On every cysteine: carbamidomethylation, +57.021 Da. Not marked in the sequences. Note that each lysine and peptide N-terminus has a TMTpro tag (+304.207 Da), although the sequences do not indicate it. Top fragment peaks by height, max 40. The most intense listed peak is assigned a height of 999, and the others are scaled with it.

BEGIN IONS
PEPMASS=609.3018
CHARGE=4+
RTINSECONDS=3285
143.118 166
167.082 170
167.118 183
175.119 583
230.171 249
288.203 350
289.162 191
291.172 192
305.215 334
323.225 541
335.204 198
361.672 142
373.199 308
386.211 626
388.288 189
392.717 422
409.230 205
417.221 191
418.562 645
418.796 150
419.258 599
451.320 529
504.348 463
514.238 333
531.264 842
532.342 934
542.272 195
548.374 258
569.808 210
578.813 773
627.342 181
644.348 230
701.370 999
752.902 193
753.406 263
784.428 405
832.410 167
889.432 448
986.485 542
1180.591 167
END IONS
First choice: GGLHDFRS[Phospho]PPPGMGLNQNR - almost certain, 99%
Formula: C95[13C]7H162N31[15N]2O32PS | Theoretical neutral mass: 2433.1698 Da | Matched intensity: 65% | Bond coverage: 15 of 18 | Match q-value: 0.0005 | Species: Mus musculus | Precursor neutral mass: 2433.178 Da
Explained peaks: y1 175.119, y2 289.162, intact tag 305.215, b4²⁺ 335.204, b5²⁺ 392.717, y3 417.221, b2 419.258, a3 504.348, y4-NH3 514.238, y4 531.264, b3 532.342, y10²⁺ 542.272, b8-H3PO4²⁺ 578.813, b9-H3PO4²⁺ 627.342, y5 644.348, y6 701.370, b12-H3PO4²⁺ 752.902, b12-H3PO4²⁺+i 753.406, b5 784.428, y7 832.410, y8 889.432, y9 986.485, y11 1180.591

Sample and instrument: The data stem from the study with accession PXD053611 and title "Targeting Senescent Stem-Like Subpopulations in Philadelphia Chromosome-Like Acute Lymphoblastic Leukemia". The biological source of the sample is Mus musculus. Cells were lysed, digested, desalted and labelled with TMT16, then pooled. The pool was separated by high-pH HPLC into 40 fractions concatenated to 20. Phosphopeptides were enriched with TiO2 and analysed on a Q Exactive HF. Protein digestion was performed with trypsin. Fragment spectra were generated by HCD and measured on Q Exactive HF.